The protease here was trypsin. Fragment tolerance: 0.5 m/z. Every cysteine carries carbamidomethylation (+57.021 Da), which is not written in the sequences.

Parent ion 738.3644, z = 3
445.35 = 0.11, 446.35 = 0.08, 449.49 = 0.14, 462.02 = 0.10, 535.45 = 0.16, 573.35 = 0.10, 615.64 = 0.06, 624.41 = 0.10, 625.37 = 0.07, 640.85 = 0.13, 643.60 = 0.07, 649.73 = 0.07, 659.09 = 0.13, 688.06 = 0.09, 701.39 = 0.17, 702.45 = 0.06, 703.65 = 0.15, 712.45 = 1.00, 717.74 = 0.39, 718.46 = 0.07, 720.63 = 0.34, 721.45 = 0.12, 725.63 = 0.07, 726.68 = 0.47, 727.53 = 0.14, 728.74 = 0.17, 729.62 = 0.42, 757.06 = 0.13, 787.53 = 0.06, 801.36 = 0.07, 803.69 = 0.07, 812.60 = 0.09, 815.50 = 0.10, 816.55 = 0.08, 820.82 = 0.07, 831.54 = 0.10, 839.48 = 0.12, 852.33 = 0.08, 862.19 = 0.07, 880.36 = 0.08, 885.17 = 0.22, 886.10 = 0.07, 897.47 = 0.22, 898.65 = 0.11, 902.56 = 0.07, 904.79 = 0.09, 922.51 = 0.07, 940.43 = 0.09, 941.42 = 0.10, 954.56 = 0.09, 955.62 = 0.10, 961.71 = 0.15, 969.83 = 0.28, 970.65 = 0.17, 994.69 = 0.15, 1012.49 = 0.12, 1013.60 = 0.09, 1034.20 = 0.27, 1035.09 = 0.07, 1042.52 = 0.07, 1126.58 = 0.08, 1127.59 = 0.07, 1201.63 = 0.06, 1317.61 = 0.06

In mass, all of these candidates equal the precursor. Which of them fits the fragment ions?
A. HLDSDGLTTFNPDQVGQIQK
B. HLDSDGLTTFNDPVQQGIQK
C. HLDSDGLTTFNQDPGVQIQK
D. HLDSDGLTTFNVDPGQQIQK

Choose B, HLDSDGLTTFNDPVQQGIQK. Matches among the b and y ions: 12 for A, 18 for B, 10 for C and 11 for D.

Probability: 0.99
Fragment ions:
445.35,y4
449.49,y8++
535.45,b10-H2O++
573.35,y5
649.73,b12-H2O++
659.09,b12++
688.06,y12++
701.39,y6
702.45,y6 M+1
729.62,y13-H2O++
757.06,b14++
820.82,b15++
839.48,b8
885.17,b16++
897.47,y8
898.65,y8 M+1
922.51,b9-H2O
940.43,b9
969.83,b18++
1012.49,y9
1013.60,y9 M+1
1034.20,b19++
1126.58,y10
1127.59,y10 M+1
1201.63,b11